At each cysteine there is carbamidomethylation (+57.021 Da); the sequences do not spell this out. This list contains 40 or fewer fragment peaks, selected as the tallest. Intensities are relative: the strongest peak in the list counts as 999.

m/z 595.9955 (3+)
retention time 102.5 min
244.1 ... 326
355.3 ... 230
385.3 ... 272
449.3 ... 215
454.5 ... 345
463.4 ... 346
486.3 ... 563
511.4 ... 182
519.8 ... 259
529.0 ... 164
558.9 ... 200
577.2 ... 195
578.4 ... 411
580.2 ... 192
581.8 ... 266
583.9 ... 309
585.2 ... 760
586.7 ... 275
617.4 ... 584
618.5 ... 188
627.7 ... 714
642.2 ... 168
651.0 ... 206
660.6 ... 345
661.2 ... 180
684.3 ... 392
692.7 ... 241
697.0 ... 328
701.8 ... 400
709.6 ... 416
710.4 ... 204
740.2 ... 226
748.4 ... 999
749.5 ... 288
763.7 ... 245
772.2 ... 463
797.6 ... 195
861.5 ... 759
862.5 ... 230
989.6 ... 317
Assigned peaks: y2 +PK = 244.1; y4 +IE = 486.3; y5 +M = 617.4; y6 +M = 748.4; y7 +L = 861.5; y8 +Q = 989.6; b5 = 684.3; b6 +L = 797.6; b7++ +Q = 463.4; b8++ +L = 519.8; b9++ +M = 585.2; b10++ +M = 651.0; b12++ +IE = 772.2; y3-H2O = 355.3; y5 13C = 618.5; y6 13C = 749.5; y7 13C = 862.5
Leading candidate: (carb)-KRNEILQLMMIEPK 40% / K(carb)RNEILQLMMIEPK 35% / something unlisted 25%

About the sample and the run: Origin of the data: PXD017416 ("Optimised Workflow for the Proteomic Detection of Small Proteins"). This one is from Bacillus subtilis subsp. subtilis str. 168. Recorded for this sample: strain: 168 trp+; material: cells; extract: Lys-C digest; method: LTQ Orbitrap Elite, CID. Dissociation method: CID. Fragment masses are of low resolution, good to about 0.5 m/z.